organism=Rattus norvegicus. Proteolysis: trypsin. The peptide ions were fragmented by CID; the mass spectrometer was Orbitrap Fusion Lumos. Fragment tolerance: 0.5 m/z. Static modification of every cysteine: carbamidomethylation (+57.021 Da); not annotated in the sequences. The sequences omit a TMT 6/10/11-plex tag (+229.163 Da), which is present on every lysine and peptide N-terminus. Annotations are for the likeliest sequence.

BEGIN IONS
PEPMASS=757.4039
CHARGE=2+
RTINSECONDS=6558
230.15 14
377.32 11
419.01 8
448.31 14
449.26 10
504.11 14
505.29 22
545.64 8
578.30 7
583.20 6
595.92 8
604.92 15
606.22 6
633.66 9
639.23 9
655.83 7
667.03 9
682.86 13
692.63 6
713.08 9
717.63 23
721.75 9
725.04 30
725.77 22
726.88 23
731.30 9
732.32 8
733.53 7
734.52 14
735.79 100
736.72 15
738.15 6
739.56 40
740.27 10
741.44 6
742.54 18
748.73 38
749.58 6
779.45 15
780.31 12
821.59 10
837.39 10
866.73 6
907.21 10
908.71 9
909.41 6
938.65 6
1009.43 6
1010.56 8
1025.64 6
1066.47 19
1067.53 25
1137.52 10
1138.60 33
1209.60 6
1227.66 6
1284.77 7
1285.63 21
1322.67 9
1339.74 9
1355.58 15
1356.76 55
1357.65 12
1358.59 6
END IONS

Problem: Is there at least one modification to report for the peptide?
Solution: The answer is no.

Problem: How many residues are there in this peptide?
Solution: The peptide has 12 residues.

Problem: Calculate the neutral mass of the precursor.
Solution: Evaluating 2 × (m/z − 1.00728) gives 1512.793 Da.

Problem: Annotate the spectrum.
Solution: {"y7": 779.45, "y9 +TE": 1009.43, "y10 +G": 1066.47, "y11 +A": 1137.52, "b1 +F": 377.32, "b2 +A": 448.31, "b3 +G": 505.29, "b4 +T": 606.22, "b11": 1339.74, "b10-NH3": 1209.60, "a4": 578.30, "a7": 909.41, "precursor-H2O^2": 748.73}

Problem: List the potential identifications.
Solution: FAGTETTSTTLR [firm, 99%]

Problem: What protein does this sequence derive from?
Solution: Cytochrome P450 2B12 (Cyp2b12, P33272), residues 298 to 309 (other genes whose proteins hold it: 6).